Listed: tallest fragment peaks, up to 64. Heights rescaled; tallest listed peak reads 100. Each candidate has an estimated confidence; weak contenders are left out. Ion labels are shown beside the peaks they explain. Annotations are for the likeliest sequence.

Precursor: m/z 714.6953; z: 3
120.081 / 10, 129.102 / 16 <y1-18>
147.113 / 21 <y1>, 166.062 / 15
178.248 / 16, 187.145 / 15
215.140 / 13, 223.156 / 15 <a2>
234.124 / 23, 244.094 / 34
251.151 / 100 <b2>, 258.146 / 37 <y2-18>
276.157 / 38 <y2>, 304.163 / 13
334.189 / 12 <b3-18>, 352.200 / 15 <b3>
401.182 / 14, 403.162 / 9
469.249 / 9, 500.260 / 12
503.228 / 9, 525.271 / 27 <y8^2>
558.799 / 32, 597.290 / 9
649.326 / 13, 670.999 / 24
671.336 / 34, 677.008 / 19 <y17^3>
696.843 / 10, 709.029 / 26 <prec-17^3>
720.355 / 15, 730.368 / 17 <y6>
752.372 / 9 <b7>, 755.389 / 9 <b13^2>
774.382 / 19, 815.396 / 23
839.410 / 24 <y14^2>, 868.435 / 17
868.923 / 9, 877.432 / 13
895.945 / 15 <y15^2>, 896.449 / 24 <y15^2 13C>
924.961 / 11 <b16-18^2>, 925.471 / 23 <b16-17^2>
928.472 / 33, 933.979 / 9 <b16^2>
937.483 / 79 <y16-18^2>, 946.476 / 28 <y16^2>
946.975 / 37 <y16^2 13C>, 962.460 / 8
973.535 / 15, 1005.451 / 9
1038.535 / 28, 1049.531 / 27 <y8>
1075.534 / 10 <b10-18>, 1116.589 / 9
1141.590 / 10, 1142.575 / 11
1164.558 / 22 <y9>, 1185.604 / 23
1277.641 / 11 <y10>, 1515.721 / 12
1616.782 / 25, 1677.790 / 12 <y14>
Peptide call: LHTLGDDLLDYRPEIDEK
Confidence: 0.99
Mods: none
Elemental formula: C94H148N24O33
Bond coverage: 12 of 17
Source protein: Laminin subunit beta-1 (lam-1, O44565)
Residues: 244-261
Species: Caenorhabditis elegans
Neutral mass: 2141.064 Da

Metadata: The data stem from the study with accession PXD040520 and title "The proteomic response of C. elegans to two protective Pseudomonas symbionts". The sample was taken from Caenorhabditis elegans. Conditions of this sample: material: whole body; genotype: wild type; treatment: Escherichia coli OP50 (control); time: 12 h post L4 (young adult); medium: peptone-free medium plates. Digestion enzyme: trypsin. Run on Orbitrap Fusion Lumos, fragmented with HCD.